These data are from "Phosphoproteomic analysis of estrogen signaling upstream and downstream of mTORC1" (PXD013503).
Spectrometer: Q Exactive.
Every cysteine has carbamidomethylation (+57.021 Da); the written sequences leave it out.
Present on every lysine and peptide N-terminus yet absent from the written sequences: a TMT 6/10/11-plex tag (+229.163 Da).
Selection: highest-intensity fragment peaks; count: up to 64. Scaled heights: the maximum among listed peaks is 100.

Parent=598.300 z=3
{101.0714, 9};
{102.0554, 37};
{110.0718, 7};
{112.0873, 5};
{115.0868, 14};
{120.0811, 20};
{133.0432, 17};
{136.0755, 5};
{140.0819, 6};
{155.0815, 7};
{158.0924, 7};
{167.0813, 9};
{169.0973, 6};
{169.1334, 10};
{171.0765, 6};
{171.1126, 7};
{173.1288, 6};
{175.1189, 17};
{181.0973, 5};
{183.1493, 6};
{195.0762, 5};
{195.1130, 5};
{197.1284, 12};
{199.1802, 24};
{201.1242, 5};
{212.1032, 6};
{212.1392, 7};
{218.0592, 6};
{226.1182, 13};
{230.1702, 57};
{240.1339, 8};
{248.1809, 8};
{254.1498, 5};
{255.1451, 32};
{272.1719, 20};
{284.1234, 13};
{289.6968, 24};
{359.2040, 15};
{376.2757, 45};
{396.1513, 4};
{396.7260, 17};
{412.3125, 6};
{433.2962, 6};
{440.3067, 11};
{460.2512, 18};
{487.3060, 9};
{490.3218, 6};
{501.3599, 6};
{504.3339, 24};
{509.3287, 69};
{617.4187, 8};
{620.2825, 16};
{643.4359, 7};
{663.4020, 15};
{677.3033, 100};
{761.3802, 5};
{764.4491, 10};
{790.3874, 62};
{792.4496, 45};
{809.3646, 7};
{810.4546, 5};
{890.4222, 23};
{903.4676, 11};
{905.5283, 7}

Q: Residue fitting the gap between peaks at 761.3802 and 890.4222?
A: Observed 129.0420, residue mass 129.0426, matched to glutamate (E).

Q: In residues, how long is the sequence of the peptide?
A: Length: 14 residues.

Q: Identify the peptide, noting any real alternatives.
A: PLS[Phospho]PGEILGCTSPR (99%)

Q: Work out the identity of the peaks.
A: imm. E (102.0554) | imm. R-NH3 (112.0873) | imm. C(cam) (133.0432) | int(PG) (155.0815) | y(1)-NH3 (158.0924) | int(LG) (171.1126) | y(1) (175.1189) | int(GC) (218.0592) | tag ion (230.1702) | y(2)-NH3 (255.1451) | y(2) (272.1719) | int(PGE) (284.1234) | y(3) (359.2040) | a(2) (412.3125) | b(2) (440.3067) | y(4) (460.2512) | b(3)-H3PO4 (509.3287) | y(5) (620.2825) | b(5)-H3PO4 (663.4020) | y(6) (677.3033) | b(5) (761.3802) | y(7) (790.3874) | b(6)-H3PO4 (792.4496) | b(6) (890.4222) | y(8) (903.4676) | b(7)-H3PO4 (905.5283)

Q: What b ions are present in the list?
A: b2, b5 and b6.

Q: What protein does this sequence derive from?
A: 2-(3-amino-3-carboxypropyl)histidine synthase subunit 1 (DPH1, Q9BZG8), residues 205 to 218.

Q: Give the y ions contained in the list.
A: y1, y2, y3, y4, y5, y6, y7 and y8.

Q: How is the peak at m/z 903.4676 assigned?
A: What appears at m/z 903.4676 is y(8), namely the last 8 residues (ILGCTSPR), charge 1+.